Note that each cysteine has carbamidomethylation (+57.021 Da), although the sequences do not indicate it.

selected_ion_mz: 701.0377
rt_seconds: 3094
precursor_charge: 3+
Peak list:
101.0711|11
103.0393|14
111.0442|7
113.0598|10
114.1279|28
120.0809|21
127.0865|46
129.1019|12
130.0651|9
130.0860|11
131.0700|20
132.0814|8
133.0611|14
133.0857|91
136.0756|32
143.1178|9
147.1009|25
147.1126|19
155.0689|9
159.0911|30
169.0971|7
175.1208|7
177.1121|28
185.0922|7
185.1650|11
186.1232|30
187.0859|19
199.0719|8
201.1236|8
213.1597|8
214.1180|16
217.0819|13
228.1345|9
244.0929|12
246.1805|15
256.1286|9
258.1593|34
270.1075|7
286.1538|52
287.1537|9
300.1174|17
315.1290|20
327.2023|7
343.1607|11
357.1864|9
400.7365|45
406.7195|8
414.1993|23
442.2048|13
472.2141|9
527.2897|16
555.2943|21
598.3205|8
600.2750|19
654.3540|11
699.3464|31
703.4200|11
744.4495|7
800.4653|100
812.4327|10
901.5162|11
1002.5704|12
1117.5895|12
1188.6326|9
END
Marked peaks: 147.1126 [y1]; 246.1805 [y2]; 703.4200 [y6]; 800.4653 [y7]; 400.7365 [y7++]; 901.5162 [y8]; 1002.5704 [y9]; 1117.5895 [y10]; 286.1538 [b2]; 357.1864 [b3]; 472.2141 [b4]; 600.2750 [b5]; 699.3464 [b6]; 812.4327 [b7]; 129.1019 [y1-H2O]; 130.0860 [y1-NH3]; 258.1593 [a2]; 256.1286 [TPG internal]; 315.1290 [ADQ internal]; 343.1607 [DQV internal]; 414.1993 [ADQV internal]; 442.2048 [PGTW internal]; 555.2943 [PGTWI internal]; 101.0711 [Imm-Q]; 159.0911 [Imm-W]
Top candidate: VWADQVLATDTTPGTWIVK
Probability: 0.99
Mods: none
Precursor mass error: +1.0 ppm
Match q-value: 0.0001
Measured neutral mass: 2100.091 Da

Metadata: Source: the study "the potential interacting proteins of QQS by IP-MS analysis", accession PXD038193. Organism(s): Arabidopsis thaliana. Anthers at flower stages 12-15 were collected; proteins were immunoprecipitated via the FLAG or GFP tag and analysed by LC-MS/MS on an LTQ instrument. Sample details: material: anthers; time: flower stage 12-15; genotype: QQS overexpression (35S:QQS-GFP); extract: anti-GFP immunoprecipitation. Digested with trypsin. Instrument: LTQ (fragmentation by HCD).